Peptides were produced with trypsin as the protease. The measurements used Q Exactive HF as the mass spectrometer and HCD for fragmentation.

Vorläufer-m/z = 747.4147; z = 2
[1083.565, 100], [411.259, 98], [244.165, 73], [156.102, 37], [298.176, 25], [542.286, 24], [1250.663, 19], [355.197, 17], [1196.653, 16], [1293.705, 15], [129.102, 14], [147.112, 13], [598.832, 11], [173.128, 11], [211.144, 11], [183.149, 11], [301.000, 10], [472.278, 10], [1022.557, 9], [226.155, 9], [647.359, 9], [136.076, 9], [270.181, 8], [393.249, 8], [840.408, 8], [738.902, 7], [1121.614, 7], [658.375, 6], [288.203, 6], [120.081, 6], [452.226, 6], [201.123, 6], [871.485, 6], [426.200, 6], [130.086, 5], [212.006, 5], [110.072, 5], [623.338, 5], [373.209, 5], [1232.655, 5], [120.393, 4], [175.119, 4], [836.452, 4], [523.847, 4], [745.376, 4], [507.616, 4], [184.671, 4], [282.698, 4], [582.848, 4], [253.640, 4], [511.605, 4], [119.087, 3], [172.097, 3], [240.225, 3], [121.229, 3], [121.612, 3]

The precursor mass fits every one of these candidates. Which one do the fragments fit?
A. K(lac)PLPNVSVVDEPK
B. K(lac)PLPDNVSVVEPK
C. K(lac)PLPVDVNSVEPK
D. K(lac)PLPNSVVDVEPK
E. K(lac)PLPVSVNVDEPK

B fits best. Matched b and y ions per candidate: 13 for A, 19 for B, 15 for C, 16 for D and 13 for E.

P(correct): 90%
Marked peaks: 129.10 (y_1-H2O); 130.09 (y_1-NH3); 147.11 (y_1); 173.13 (a_1); 183.15 (internal PL-CO); 211.14 (internal PL); 226.16 (y_2-H2O); 244.17 (y_2); 270.18 (a_2); 298.18 (b_2); 355.20 (y_3-H2O); 373.21 (y_3); 393.25 (b_3-H2O); 411.26 (b_3); 426.20 (internal PDNV); 472.28 (y_4); 542.29 (y_10 2+); 598.83 (y_11 2+); 623.34 (b_5); 647.36 (y_12 2+); 658.38 (y_6); 738.90 (precursor-NH3 2+); 836.45 (b_7); 871.49 (y_8); 1022.56 (b_9); 1083.57 (y_10); 1121.61 (b_10); 1196.65 (y_11); 1232.66 (b_11-H2O); 1250.66 (b_11); 1293.71 (y_12)